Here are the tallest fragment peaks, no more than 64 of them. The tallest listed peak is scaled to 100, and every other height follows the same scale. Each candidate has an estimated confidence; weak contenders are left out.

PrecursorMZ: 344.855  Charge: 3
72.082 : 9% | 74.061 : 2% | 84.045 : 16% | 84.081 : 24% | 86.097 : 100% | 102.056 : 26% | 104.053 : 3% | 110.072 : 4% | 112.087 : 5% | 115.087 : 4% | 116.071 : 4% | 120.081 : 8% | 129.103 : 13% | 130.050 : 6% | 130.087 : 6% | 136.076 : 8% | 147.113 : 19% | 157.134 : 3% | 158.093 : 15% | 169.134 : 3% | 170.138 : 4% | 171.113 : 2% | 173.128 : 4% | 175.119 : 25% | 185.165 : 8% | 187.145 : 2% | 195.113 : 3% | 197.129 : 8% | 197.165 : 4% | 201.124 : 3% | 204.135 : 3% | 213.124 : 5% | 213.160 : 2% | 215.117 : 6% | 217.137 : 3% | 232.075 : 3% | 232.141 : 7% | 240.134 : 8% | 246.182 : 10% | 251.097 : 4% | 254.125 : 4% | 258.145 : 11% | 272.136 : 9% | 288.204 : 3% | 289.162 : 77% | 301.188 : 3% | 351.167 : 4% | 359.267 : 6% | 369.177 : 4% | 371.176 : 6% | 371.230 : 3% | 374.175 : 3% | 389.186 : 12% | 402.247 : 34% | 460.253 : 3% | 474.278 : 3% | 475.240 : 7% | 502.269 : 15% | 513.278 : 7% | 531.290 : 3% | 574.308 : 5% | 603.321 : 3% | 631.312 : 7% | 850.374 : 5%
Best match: KEMLELGGR (0.99)
Modifications: none; Molecular formula: C43H77N13O14S; Intensity explained: 68%; Taxon: Sordaria macrospora; Neutral mass: 1031.543 Da
Labelled peaks:
175.12,y1
232.14,y2
289.16,y3
402.25,y4
531.29,y5
258.15,b2
389.19,b3
502.27,b4
631.31,b5
158.09,y1-NH3
215.12,y2-NH3
272.14,y3-NH3
513.28,y5-H2O
240.13,b2-H2O
371.18,b3-H2O
474.28,a4
603.32,a5
171.11,int LG
374.18,int EML
84.05,immonium E-H2O
84.08,immonium K-NH3
86.10,immonium L/I
102.06,immonium E
104.05,immonium M
112.09,immonium R-NH3

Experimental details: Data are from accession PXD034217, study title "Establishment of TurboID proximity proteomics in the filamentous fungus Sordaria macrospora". organism=Sordaria macrospora. The study establishes TurboID-based proximity labeling (BioID) in the filamentous fungus Sordaria macrospora, using the STRIPAK complex interactor SCI1 as bait. Four biological replicates of a deletion strain complemented with SCI1-TurboID and four of a control strain expressing free TurboID were biotin-boosted, and biotinylated proteins were affinity-enriched and quantified label-free. Sample details: material: mycelium; medium: Sordaria Westergaard's medium with 50 nM biotin and 40 mg/L arginine; time: 4 days growth; treatment: biotin boost 10 µM, 30 min; extract: biotin affinity purification (Strep-Tactin). Digested with trypsin. The instrument in this experiment was Q Exactive HF. Note that fragments of known charge are reported as if singly charged.